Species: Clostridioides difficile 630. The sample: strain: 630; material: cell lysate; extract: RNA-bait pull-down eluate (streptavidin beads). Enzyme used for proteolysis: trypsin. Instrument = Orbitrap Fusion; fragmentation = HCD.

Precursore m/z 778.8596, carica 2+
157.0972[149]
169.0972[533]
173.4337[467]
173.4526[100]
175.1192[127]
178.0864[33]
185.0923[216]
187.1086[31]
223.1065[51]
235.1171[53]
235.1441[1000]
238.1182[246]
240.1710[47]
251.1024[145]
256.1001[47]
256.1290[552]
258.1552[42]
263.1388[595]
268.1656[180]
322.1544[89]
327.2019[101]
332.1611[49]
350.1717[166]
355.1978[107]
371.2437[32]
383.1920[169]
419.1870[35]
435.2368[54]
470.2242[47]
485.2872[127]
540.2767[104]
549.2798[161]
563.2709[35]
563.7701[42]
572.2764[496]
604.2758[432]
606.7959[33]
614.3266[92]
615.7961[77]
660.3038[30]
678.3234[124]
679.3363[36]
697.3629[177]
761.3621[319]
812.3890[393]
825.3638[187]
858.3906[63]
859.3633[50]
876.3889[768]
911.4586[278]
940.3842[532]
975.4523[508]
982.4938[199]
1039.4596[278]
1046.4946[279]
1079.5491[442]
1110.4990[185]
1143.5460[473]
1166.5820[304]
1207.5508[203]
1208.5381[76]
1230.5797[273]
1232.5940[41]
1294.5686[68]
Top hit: VYSPAVDM(+15.99)ENIM(+15.99)R
Probability: 0.99
Mods: oxidation on M8 and oxidation on M12; Calculated mass: 1555.7011 Da; Precursor error: +2.3 ppm; Share of listed intensity explained: 66%; Cleavages seen: 11 of 12; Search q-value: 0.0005; Protein match: Radical SAM-superfamily protein (CD630_11580, Q18B18); Location: 74-86; Protein's organism: Clostridioides difficile; Order not shown by the fragments: V1-Y2
Peak assignments: 175.1192 y1, 235.1441 a2, 238.1182 int. SPA-H2O, 256.1290 int. SPA, 258.1552 y2-CH4SO, 263.1388 b2, 268.1656 int. PAV, 322.1544 y2, 332.1611 b3-H2O, 350.1717 b3, 355.1978 int. SPAV, 383.1920 int. PAVD, 435.2368 y3, 549.2798 y4, 572.2764 y10-CH4SO^2, 604.2758 y10^2, 614.3266 y5-CH4SO, 660.3038 y5-H2O, 678.3234 y5, 761.3621 y6-CH4SO, 825.3638 y6, 876.3889 y7-CH4SO, 940.3842 y7, 975.4523 y8-CH4SO, 1039.4596 y8, 1046.4946 y9-CH4SO, 1110.4990 y9, 1143.5460 y10-CH4SO, 1207.5508 y10, 1230.5797 y11-CH4SO, 1294.5686 y11